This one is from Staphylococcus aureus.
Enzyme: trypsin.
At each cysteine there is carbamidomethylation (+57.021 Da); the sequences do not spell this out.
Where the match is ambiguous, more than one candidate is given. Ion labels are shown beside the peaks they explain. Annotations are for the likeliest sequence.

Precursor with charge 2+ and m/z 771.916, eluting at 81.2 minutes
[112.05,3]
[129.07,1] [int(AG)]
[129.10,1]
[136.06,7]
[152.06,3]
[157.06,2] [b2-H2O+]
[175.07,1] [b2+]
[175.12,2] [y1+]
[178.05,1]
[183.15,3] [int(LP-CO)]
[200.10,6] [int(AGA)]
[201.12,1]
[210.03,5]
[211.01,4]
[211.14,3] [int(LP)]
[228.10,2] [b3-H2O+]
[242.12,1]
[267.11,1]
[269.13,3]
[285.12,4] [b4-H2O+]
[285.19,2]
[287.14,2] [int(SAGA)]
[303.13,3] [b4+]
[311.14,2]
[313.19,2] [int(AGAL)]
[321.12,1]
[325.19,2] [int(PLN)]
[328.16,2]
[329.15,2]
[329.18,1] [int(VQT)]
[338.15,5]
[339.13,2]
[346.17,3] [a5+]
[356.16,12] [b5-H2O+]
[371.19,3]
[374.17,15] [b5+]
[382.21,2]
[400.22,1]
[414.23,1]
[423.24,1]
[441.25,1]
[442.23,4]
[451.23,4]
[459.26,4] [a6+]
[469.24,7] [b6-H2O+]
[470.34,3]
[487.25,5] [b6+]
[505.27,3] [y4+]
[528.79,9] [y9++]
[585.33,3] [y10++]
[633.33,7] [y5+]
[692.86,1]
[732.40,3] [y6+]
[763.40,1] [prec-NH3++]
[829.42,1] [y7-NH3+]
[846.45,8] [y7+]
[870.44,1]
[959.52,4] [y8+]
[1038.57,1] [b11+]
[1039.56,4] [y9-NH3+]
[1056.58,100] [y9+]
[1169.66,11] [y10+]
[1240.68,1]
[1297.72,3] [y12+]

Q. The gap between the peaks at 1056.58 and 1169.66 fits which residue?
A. A gap of 113.08 fits leucine or isoleucine (L/I), residue mass 113.08.

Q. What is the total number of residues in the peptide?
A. 15 amino acid residues.

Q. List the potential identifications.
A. SSAGALPLNVQTQTR
Certainty: secure

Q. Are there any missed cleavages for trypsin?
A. None present.